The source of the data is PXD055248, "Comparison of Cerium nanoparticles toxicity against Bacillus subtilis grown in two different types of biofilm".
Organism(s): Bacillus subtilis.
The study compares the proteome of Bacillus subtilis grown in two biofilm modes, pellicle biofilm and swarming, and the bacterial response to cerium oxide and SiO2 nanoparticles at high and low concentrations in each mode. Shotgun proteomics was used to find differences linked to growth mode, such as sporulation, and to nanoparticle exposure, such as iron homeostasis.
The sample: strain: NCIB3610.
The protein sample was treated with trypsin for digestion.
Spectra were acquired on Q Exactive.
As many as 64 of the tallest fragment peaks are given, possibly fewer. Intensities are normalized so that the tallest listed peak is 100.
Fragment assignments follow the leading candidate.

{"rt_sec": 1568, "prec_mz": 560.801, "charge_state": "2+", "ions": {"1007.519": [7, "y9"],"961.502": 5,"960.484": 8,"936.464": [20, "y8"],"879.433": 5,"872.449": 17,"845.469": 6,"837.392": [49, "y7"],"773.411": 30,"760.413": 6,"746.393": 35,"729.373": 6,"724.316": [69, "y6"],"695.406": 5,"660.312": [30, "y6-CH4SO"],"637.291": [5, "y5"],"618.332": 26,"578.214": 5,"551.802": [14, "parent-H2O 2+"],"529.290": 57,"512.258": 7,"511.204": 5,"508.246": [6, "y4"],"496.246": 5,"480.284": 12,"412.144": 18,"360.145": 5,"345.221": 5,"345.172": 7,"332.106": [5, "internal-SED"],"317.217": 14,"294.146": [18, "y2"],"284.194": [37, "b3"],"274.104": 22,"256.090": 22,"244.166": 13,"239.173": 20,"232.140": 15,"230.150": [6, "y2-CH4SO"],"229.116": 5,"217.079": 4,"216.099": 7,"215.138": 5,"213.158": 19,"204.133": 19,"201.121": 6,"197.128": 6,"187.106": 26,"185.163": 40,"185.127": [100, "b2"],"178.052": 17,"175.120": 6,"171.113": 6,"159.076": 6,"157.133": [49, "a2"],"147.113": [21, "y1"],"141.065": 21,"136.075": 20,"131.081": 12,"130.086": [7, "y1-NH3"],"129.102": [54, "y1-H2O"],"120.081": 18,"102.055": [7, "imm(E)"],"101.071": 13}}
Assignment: LAVLSEDVM[Oxidation]K (99%)
Modified residues: oxidation on M9 | Share of listed intensity explained: 44% | Cleavages seen: 8 of 9 | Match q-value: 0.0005 | Organism: Bacillus subtilis